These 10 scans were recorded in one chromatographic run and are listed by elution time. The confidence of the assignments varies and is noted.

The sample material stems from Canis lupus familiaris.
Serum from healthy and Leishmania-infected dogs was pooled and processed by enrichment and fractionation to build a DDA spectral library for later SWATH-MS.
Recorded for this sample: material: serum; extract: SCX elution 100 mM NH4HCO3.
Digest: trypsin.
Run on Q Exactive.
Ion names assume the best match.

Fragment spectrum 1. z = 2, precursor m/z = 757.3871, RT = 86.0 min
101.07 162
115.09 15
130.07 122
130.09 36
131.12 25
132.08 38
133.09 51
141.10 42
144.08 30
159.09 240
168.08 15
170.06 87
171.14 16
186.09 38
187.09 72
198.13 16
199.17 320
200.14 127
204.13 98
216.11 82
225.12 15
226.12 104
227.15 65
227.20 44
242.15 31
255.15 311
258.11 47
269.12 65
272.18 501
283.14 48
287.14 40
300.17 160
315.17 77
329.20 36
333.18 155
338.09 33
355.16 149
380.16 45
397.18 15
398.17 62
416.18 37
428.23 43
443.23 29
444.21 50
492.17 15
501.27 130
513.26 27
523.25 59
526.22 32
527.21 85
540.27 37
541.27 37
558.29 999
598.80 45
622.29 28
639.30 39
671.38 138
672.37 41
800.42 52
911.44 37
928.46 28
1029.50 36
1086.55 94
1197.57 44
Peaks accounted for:
m/z 101.07: imm. Q
m/z 130.09: y1-17
m/z 159.09: imm. W
m/z 186.09: int(QG)
m/z 198.13: int(PQ-28)
m/z 226.12: int(PQ)
m/z 242.15: int(LQ)
m/z 258.11: int(QE)
m/z 269.12: int(QGT-18)
m/z 272.18: a2
m/z 287.14: int(QGT)
m/z 300.17: b2
m/z 315.17: y2-18
m/z 333.18: y2
m/z 416.18: int(GTQE)
m/z 428.23: b3
m/z 443.23: y3-18
m/z 444.21: y3-17
m/z 540.27: y4-18
m/z 541.27: y4-17
m/z 558.29: y4
m/z 598.80: y10-18(2+)
m/z 671.38: y5
m/z 800.42: y6
m/z 911.44: y7-17
m/z 1086.55: y9
m/z 1197.57: y10-17
Interpretation: WLQGTQELPQE(cam)K (likely); alternatively WLQGTQELPQEK(cam) (long shot)
Same sequence; the site is what is uncertain.

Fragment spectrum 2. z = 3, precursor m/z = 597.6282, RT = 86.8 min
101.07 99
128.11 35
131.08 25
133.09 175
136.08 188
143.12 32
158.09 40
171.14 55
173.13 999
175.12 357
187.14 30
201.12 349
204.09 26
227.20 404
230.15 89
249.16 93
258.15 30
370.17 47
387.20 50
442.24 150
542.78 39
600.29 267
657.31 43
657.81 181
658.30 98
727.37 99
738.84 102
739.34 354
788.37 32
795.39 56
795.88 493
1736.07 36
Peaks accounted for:
m/z 136.08: imm. Y
m/z 158.09: y1-17
m/z 173.13: a2
m/z 175.12: y1
m/z 201.12: b2
m/z 370.17: y3-17
m/z 387.20: y3
m/z 442.24: y8(2+)
m/z 542.78: y10(2+)
m/z 600.29: y11(2+)
m/z 657.81: y12(2+)
m/z 727.37: y7
m/z 739.34: y13(2+)
m/z 795.88: y14(2+)
Interpretation: TVIYDN(deam)SNRPSGVPDR (likely); alternatively TVIYDNSN(deam)RPSGVPDR (long shot)
Same sequence; the site is what is uncertain.

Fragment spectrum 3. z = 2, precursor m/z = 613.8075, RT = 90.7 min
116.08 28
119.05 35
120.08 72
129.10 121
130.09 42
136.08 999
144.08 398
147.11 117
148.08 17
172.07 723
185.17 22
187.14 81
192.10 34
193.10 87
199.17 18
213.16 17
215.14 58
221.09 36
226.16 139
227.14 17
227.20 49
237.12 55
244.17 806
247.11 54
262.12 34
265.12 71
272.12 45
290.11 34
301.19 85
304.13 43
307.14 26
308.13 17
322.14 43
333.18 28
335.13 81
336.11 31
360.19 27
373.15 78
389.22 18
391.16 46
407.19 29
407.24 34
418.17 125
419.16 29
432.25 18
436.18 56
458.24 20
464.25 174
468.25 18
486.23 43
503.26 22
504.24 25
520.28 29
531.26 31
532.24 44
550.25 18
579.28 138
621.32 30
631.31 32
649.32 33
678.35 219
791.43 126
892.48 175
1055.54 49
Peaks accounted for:
m/z 129.10: y1-18
m/z 130.09: y1-17
m/z 136.08: imm. Y
m/z 144.08: a2
m/z 147.11: y1
m/z 172.07: b2
m/z 185.17: int(LV-28)
m/z 187.14: int(TL-28)
m/z 193.10: int(GY-28)
m/z 213.16: int(LV)
m/z 215.14: int(TL)
m/z 221.09: int(GY)
m/z 226.16: y2-18
m/z 227.14: y2-17
m/z 237.12: int(YT-28)
m/z 244.17: y2
m/z 247.11: int(YT-18)
m/z 265.12: int(YT)
m/z 272.12: int(VDG)
m/z 304.13: int(GYT-18)
m/z 307.14: a3
m/z 322.14: int(GYT)
m/z 335.13: b3
m/z 389.22: y3-18
m/z 418.17: b4-18
m/z 436.18: b4
m/z 464.25: y4
m/z 531.26: b5-18
m/z 579.28: y5
m/z 678.35: y6
m/z 791.43: y7
m/z 892.48: y8
m/z 1055.54: y9
Interpretation: (cam)-GGYTLVDGYPK (likely)

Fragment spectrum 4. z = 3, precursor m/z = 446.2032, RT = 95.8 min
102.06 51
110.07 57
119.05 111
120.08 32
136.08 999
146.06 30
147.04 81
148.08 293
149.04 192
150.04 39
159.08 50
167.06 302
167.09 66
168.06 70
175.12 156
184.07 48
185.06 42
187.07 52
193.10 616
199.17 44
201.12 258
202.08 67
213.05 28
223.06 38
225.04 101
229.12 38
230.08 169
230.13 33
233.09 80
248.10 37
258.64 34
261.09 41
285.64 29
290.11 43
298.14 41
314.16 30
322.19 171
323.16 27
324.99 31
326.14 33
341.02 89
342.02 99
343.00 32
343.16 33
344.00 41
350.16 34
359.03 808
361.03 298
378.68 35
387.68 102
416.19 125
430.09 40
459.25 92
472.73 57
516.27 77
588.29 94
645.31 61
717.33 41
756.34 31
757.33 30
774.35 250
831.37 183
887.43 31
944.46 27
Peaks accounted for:
m/z 102.06: imm. E
m/z 110.07: imm. H
m/z 120.08: imm. F
m/z 136.08: imm. Y
m/z 175.12: y1
m/z 258.64: y3(2+)
m/z 261.09: b2-17
m/z 314.16: y4-18(2+)
m/z 322.19: y2
m/z 323.16: y4(2+)
m/z 343.16: int(NDL)
m/z 378.68: y5-18(2+)
m/z 387.68: y5(2+)
m/z 416.19: y6(2+)
m/z 472.73: y7(2+)
m/z 516.27: y3
m/z 645.31: y4
m/z 756.34: y5-18
m/z 774.35: y5
m/z 831.37: y6
m/z 944.46: y7
Interpretation: YNDLGEEH(cam)FR (toss-up); alternatively YNDLGEE(cam)HFR (long shot)
Same sequence; the site is what is uncertain.

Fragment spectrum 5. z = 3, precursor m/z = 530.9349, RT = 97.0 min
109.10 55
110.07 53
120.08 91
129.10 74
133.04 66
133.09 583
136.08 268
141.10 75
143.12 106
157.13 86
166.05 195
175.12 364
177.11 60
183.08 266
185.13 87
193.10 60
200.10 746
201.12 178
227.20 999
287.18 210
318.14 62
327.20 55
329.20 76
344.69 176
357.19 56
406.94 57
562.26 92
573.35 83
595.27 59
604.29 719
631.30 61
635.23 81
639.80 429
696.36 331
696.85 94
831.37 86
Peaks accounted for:
m/z 136.08: imm. Y
m/z 157.13: int(LA-28)
m/z 175.12: y1
m/z 183.08: b2-17
m/z 185.13: int(LA)
m/z 200.10: b2
m/z 287.18: y4(2+)
m/z 344.69: y5(2+)
m/z 573.35: y4
m/z 604.29: y9(2+)
m/z 631.30: y10-17(2+)
m/z 635.23: int(PYSD(cam)D)
m/z 639.80: y10(2+)
Interpretation: AQLAPYSD(cam)DLRER (likely)

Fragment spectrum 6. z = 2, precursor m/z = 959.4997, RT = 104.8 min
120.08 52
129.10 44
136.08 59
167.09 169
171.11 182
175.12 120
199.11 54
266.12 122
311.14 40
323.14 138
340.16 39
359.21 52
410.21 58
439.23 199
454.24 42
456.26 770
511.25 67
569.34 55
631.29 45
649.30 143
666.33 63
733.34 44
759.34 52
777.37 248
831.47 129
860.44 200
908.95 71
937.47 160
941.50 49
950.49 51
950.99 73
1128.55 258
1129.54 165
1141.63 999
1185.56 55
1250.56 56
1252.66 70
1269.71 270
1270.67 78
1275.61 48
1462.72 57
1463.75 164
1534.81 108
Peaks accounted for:
m/z 136.08: imm. Y
m/z 171.11: a2
m/z 175.12: y1
m/z 199.11: b2
m/z 266.12: int(AH(cam))
m/z 323.14: int(H(cam)Q)
m/z 340.16: int(QPN)
m/z 359.21: y3
m/z 439.23: y4-17
m/z 456.26: y4
m/z 569.34: y5
m/z 631.29: b6-18
m/z 649.30: b6
m/z 666.33: b12-18(2+)
m/z 759.34: b7-18
m/z 777.37: b7
m/z 831.47: y7
m/z 860.44: y15(2+)
m/z 950.49: p-18(2+)
m/z 950.99: p-17(2+)
m/z 1141.63: y10
m/z 1252.66: y11-17
m/z 1269.71: y11
m/z 1462.72: b13
m/z 1534.81: y13
Interpretation: TPGQAH(cam)QPNVYVLPPSR (likely)

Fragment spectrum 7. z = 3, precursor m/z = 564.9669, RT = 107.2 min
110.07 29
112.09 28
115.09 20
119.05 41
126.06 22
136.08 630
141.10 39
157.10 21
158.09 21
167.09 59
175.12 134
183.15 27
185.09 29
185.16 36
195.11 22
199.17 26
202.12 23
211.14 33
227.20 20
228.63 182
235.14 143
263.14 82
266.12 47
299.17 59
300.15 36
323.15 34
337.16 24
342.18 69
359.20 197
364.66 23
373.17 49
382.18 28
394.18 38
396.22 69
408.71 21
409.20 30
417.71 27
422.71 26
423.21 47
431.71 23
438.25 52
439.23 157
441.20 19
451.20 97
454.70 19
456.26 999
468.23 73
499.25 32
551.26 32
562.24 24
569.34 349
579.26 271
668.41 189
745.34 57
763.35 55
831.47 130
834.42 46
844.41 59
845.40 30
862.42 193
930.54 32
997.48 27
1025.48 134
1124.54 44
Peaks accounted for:
m/z 110.07: imm. H
m/z 112.09: imm. R-17
m/z 136.08: imm. Y
m/z 157.10: int(PS-28)
m/z 158.09: a2
m/z 175.12: y1
m/z 183.15: int(LP-28)
m/z 185.09: int(PS)
m/z 195.11: int(PP)
m/z 211.14: int(LP)
m/z 228.63: y4(2+)
m/z 235.14: int(VY-28)
m/z 263.14: int(VY)
m/z 266.12: int(AH(cam))
m/z 323.15: int(H(cam)Q)
m/z 342.18: y3-17
m/z 359.20: y3
m/z 373.17: b7-18(2+)
m/z 382.18: b7(2+)
m/z 394.18: int(QAH(cam))
m/z 422.71: b8-18(2+)
m/z 423.21: a4
m/z 431.71: b8(2+)
m/z 438.25: y4-18
m/z 439.23: y4-17
m/z 451.20: b4
m/z 456.26: y4
m/z 562.24: b5-17
m/z 569.34: y5
m/z 579.26: b5
m/z 668.41: y6
m/z 745.34: b7-18
m/z 763.35: b7
m/z 831.47: y7
m/z 834.42: a8
m/z 844.41: b8-18
m/z 845.40: b8-17
m/z 862.42: b8
m/z 930.54: y8
m/z 997.48: a9
m/z 1025.48: b9
m/z 1124.54: b10
Interpretation: GQAH(cam)QPSVYVLPPSR (long shot); alternatively (cam)-GQAHQPSVYVLPPSR (long shot)
Same sequence; the site is what is uncertain.

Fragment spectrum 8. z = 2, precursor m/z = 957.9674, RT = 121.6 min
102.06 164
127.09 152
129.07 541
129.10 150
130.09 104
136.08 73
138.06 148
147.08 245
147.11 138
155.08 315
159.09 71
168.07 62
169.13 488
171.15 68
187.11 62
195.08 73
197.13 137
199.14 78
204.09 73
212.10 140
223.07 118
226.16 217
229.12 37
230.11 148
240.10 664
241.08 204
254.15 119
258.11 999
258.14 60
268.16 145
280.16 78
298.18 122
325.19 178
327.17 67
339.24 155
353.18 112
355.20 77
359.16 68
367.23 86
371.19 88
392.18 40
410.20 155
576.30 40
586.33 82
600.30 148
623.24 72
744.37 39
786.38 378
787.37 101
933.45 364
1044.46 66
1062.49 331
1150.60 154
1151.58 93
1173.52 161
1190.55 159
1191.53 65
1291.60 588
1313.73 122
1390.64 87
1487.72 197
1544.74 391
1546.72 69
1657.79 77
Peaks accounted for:
m/z 102.06: a1
m/z 127.09: int(GP-28)
m/z 129.10: y1-18
m/z 130.09: y1-17
m/z 147.11: y1
m/z 155.08: int(GP)
m/z 159.09: imm. W
m/z 169.13: int(PV-28)
m/z 197.13: int(PV)
m/z 230.11: a2
m/z 240.10: b2-18
m/z 241.08: b2-17
m/z 254.15: int(GPV)
m/z 258.11: b2
m/z 258.14: y2-18
m/z 268.16: int(IGP)
m/z 280.16: int(PVT-18)
m/z 298.18: int(PVT)
m/z 353.18: b3-18
m/z 355.20: int(GPVT)
m/z 359.16: int(TQE)
m/z 367.23: int(IGPV)
m/z 371.19: b3
m/z 410.20: b4-18
m/z 600.30: y5
m/z 744.37: y12(2+)
m/z 786.38: y6
m/z 933.45: y7
m/z 1062.49: y8
m/z 1173.52: y9-17
m/z 1190.55: y9
m/z 1291.60: y10
m/z 1487.72: y12
m/z 1544.74: y13
Interpretation: EQIGPVTQEFWD(-h2o)NLEK (likely); alternatively EQIGPVTQEFWDNLE(-h2o)K (long shot); alternatively EQLGPVTQEFWDNLE(-h2o)K (long shot)

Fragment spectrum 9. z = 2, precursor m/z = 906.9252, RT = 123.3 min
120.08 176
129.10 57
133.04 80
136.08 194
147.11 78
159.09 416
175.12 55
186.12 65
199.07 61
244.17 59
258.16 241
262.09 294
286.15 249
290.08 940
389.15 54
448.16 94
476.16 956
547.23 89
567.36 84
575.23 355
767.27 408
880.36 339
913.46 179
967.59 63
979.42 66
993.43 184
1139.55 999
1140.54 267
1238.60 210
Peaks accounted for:
m/z 129.10: y1-18
m/z 133.04: a1
m/z 147.11: y1
m/z 159.09: imm. W
m/z 258.16: int(WV-28)
m/z 262.09: a2
m/z 286.15: int(WV)
m/z 290.08: b2
m/z 448.16: a3
m/z 476.16: b3
m/z 547.23: a4
m/z 567.36: y4
m/z 575.23: b4
m/z 767.27: int(PEGC(cam)EH(cam))
m/z 913.46: y7
m/z 1139.55: y9
Interpretation: C(cam)EWVVPEGC(cam)EH(cam)ILK (likely)

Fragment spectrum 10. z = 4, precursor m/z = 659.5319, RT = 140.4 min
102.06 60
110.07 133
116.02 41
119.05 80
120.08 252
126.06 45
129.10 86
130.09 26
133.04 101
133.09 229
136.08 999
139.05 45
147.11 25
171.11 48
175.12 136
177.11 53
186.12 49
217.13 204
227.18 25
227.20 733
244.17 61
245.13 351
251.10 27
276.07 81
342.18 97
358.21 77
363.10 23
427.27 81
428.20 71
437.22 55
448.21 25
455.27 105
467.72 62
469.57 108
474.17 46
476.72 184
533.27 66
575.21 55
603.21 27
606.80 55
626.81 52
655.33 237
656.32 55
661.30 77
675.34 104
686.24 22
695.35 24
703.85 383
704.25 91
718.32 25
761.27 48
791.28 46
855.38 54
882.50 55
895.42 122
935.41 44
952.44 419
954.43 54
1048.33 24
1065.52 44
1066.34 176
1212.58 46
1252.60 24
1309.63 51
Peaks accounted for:
m/z 102.06: imm. E
m/z 110.07: imm. H
m/z 120.08: imm. F
m/z 133.04: imm. C(cam)
m/z 136.08: imm. Y
m/z 171.11: a2
m/z 175.12: y1
m/z 217.13: int(PF-28)
m/z 245.13: int(PF)
m/z 276.07: int(C(cam)D)
m/z 342.18: int(PPF)
m/z 358.21: int(PFL)
m/z 363.10: int(SC(cam)D)
m/z 428.20: y6(2+)
m/z 437.22: y10(3+)
m/z 455.27: int(PPFL)
m/z 467.72: y7-18(2+)
m/z 469.57: y11(3+)
m/z 474.17: int(PTC(cam)D)
m/z 476.72: y7(2+)
m/z 533.27: y8(2+)
m/z 575.21: b5
m/z 603.21: int(PTC(cam)DE)
m/z 606.80: y9(2+)
m/z 655.33: y10(2+)
m/z 661.30: y4
m/z 686.24: b6-18
m/z 695.35: y11-17(2+)
m/z 703.85: y11(2+)
m/z 704.25: b6
m/z 718.32: y5
m/z 791.28: b7
m/z 855.38: y6
m/z 935.41: y7-17
m/z 952.44: y7
m/z 1048.33: b9-18
m/z 1065.52: y8
m/z 1066.34: b9
m/z 1212.58: y9
m/z 1309.63: y10
Interpretation: TPTC(cam)DESC(cam)DYPPFLPHGYH(cam)ER (toss-up); alternatively TPTC(cam)DESC(cam)DYPPFLPH(cam)GYHER (long shot); alternatively TPTC(cam)DESC(cam)DYPPFLPHGYHE(cam)R (long shot)
Same sequence; the site is what is uncertain.